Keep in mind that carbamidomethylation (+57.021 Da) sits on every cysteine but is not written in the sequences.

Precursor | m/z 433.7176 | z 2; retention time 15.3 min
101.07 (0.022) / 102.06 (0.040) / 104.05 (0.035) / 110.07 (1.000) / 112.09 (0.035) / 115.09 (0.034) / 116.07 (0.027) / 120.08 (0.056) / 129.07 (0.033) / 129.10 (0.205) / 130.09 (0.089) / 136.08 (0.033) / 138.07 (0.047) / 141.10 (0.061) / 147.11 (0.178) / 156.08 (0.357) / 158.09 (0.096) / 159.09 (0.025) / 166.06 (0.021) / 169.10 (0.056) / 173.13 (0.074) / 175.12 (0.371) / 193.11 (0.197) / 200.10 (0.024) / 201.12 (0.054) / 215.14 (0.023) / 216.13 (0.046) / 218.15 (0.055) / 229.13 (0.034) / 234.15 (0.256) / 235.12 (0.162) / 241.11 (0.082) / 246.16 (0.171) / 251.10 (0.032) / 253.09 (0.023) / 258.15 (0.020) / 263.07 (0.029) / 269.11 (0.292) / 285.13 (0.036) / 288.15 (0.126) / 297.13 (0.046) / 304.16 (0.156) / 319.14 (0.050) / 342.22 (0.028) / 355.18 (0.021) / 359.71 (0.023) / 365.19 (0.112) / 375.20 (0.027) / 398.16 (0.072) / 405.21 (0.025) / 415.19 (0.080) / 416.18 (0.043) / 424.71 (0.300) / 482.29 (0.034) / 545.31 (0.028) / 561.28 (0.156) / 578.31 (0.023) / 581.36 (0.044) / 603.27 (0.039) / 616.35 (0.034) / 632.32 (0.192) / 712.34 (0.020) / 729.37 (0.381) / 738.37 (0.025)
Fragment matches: 102.06 is Imm-E, 110.07 is Imm-H, 112.09 is Imm-R-NH3, 141.10 is int PA-CO, 158.09 is y1-NH3, 159.09 is Imm-W, 169.10 is int PA, 175.12 is y1, 229.13 is y2-NH3, 235.12 is b2, 246.16 is y2, 288.15 is b3-H2O, 355.18 is int PAW, 365.19 is y6^2, 375.20 is y3, 424.71 is precursor-H2O^2, 561.28 is y4, 603.27 is b5-H2O, 632.32 is y5, 712.34 is y6-NH3, 729.37 is y6
First choice: HPAWEAR
How sure: 99%
Chemical formula: C39H55N13O10; Mass error: +1.3 ppm; Share of listed intensity explained: 53%; Backbone bonds with an ion: 6 of 6; Species: Homo sapiens; Order not shown by the fragments: none

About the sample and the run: Taxonomy: Homo sapiens. Sample conditions: run type: pooled QC; method: Q Exactive HF-X, label-free data-dependent acquisition, unfractionated. Proteolytic enzyme: trypsin. For these spectra the fragmentation method was HCD.